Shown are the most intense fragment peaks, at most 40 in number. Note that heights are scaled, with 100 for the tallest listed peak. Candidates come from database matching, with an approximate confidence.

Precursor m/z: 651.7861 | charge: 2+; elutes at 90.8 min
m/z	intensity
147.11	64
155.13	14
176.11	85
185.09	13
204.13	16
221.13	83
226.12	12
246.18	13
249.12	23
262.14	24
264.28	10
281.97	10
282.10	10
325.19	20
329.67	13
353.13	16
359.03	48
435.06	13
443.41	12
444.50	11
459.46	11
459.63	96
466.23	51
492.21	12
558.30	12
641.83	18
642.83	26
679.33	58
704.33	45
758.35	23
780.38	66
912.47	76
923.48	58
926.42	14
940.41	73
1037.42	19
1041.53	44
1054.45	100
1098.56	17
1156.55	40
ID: FTNC(+57.02)TC(+57.02)C(+57.02)IVK
Confidence: confident
Modifications: carbamidomethylation on C4, carbamidomethylation on C6 and carbamidomethylation on C7
Precursor mass error: +0.8 ppm
Intensity explained: 36%
Source protein: Nucleoside diphosphate kinase homolog 7 (NME7, Q9Y5B8)
Residues: 236-245
Organism: Homo sapiens
Order taken from the database: F1-T2, C6-I8
Annotated peaks: y1 = 147.11, y2 = 246.18, y5 = 679.33, y6 = 780.38, y7 = 940.41, y8 = 1054.45, b2 = 249.12, y8-NH3 = 1037.42, a2 = 221.13

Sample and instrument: The sample originates from Homo sapiens. The study develops improved snoRNA-based (47snoMEN) vectors for gene knock-down and protein replacement in human cells. SILAC proteomics compared the steady-state proteome of a stable U2OS GFP-SMN1 protein replacement line made with the 47snoMEN vector against the parental U2OS line, in three independent experiments with peptide fractionation. Conditions of this sample: strain: U2OS; material: whole cell lysate; method: SILAC (light vs heavy arginine), Q Exactive Top10 DDA. Proteins were cut into peptides with trypsin. Fragmentation | HCD.